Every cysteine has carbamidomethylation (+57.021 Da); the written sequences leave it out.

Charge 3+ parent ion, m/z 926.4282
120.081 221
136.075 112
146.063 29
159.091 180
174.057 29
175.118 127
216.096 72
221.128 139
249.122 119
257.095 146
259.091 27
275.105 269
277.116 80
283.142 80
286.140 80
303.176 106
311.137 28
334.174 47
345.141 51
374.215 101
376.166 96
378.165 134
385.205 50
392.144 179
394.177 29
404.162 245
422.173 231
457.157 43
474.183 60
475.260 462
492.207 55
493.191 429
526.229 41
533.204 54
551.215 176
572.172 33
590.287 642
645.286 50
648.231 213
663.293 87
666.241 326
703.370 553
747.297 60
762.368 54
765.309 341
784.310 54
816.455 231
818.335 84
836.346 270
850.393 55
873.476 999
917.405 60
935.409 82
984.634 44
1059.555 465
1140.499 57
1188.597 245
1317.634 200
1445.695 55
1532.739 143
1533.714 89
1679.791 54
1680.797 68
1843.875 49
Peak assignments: 120.08 [immonium F], 136.08 [immonium Y], 146.06 [a1], 159.09 [immonium W], 174.06 [b1], 175.12 [y1], 216.10 [int. SQ], 221.13 [int. TF-CO], 249.12 [int. TF], 257.10 [b2-H2O], 259.09 [int. EE], 275.11 [b2], 277.12 [int. FE], 283.14 [int. YF-CO], 286.14 [int. DVA], 303.18 [y2], 311.14 [int. YF], 334.17 [int. AVY], 345.14 [int. SQE], 374.22 [y3], 378.17 [int. TFE], 385.21 [int. DVAV], 392.14 [int. FED], 394.18 [a3], 404.16 [b3-H2O], 422.17 [b3], 474.18 [int. SQEE], 475.26 [y4], 492.21 [int. FSQE], 493.19 [int. TFED], 526.23 [int. YFSQ], 533.20 [b4-H2O], 551.22 [b4], 590.29 [y5], 648.23 [b5-H2O], 666.24 [b5], 703.37 [y6], 747.30 [b6-H2O], 765.31 [b6], 816.46 [y7], 818.34 [b7-H2O], 836.35 [b7], 873.48 [y8], 917.41 [b8-H2O], 935.41 [b8], 1059.56 [y9], 1188.60 [y10], 1317.63 [y11], 1445.70 [y12], 1532.74 [y13], 1679.79 [y14], 1680.80 [y14 13C]
ID: [Acetyl]-MTFEDVAVYFSQEEWGLLDTAQR [99%]
Molecular formula: C125H181N29O41S
Calculated mass: 2776.2690 Da
Precursor error: -2.3 ppm
Explained intensity: 93%
Backbone bonds with an ion: 22 of 22
Source protein: Zinc finger protein 324B (ZNF324B, Q6AW86)
Residues: 1-23
Taxon: Homo sapiens
Measured neutral mass: 2776.263 Da

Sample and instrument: The sample analysed here came from Homo sapiens. Digestion enzyme: trypsin. Fragmentation was done with HCD.